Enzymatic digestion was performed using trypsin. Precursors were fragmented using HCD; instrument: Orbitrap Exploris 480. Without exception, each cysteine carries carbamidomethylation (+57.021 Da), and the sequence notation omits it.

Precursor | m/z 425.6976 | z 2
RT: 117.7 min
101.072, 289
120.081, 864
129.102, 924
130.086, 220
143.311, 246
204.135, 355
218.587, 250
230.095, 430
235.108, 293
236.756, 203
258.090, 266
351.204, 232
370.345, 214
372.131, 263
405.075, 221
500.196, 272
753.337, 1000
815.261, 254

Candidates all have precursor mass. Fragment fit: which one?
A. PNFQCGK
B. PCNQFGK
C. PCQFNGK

Select B (PCNQFGK). Match counts for b and y ions: 2 for A, 6 for B and 3 for C.

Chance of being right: 0.98
Fragment annotation:
204.135	y(2)
351.204	y(3)
753.337	y(6)
258.090	b(2)
372.131	b(3)
500.196	b(4)
129.102	y(1)-H2O
130.086	y(1)-NH3
230.095	a(2)
101.072	immonium Q
120.081	immonium F